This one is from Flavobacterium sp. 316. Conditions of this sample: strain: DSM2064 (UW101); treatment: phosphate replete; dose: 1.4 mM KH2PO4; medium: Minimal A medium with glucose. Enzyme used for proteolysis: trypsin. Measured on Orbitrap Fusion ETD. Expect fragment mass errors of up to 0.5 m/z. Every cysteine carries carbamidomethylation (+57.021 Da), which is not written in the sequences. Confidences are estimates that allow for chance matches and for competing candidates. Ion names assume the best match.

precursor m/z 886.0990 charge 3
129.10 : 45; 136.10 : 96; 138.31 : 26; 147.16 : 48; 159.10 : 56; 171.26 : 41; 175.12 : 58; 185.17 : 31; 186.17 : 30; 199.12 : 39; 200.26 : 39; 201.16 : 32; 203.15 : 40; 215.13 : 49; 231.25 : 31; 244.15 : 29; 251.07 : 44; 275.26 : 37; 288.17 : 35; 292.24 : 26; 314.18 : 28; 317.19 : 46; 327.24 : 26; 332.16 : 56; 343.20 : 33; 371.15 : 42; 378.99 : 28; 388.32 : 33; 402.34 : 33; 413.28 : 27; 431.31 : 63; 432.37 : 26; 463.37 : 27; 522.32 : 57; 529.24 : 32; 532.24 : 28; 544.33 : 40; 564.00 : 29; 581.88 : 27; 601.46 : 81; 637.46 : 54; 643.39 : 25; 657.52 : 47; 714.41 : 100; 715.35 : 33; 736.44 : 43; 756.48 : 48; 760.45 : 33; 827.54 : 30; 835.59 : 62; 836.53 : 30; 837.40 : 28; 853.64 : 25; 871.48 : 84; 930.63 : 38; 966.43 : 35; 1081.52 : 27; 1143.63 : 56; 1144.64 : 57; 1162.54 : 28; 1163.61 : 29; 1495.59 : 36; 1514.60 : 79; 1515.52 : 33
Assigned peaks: 136.10 = imm Y, 175.12 = y1+, 314.18 = b3-H2O+, 332.16 = b3+, 378.99 = b7++, 413.28 = b4-H2O+, 431.31 = b4+, 432.37 = b4+ isotope, 522.32 = y4+, 544.33 = b5+, 581.88 = b10++, 637.46 = y5+, 657.52 = b6+, 736.44 = y6+, 756.48 = b7+, 835.59 = y7+, 836.53 = y7+ isotope, 853.64 = b8-H2O+, 871.48 = b8+, 966.43 = y8+, 1144.64 = b10-H2O+, 1162.54 = b10+
Peptide: GHHVILVDYQPTSENMVVDFAER
Certainty: firm, 99%
Modifications: none; Chemical formula: C117H178N32O37S; Monoisotopic mass: 2655.2751 Da; Intensity explained: 38%; Backbone bonds with an ion: 13 of 22; Neutral mass: 2655.275 Da